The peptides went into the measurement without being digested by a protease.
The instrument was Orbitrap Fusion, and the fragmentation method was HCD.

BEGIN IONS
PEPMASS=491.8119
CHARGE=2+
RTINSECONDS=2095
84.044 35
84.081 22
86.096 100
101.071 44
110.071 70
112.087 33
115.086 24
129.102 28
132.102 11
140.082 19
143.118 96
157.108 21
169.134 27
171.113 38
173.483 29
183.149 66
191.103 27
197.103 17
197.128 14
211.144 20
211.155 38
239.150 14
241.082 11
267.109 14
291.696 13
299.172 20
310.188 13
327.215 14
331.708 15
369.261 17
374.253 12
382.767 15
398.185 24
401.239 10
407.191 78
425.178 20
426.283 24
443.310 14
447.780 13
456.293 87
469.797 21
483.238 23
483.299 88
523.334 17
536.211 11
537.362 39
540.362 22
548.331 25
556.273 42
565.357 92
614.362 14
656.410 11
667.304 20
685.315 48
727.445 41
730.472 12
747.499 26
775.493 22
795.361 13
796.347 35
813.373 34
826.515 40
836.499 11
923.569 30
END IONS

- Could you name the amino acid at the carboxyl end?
  That is alanine (A).

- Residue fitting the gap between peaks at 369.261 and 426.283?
  That is a gap of 57.022, so it matches glycine (G) (residue mass 57.021).

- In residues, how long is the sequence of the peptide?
  Length: 9 residues.

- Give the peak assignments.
  191.103: y2, 401.239: y4, 614.362: y6, 727.445: y7, 826.515: y8, 369.261: b3, 426.283: b4, 291.696: b5^2+, 299.172: y6-NH3^2+, 239.150: b2-NH3, 565.357: b5-NH3, 331.708: b6-NH3^2+, 775.493: b7-NH3, 483.299: parent-NH3^2+, 327.215: LGR internal, 86.096: immonium L/I, 112.087: immonium R-NH3

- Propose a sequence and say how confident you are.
  #1 RVLGRPITA (99%)

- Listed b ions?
  b3, b4 and b5.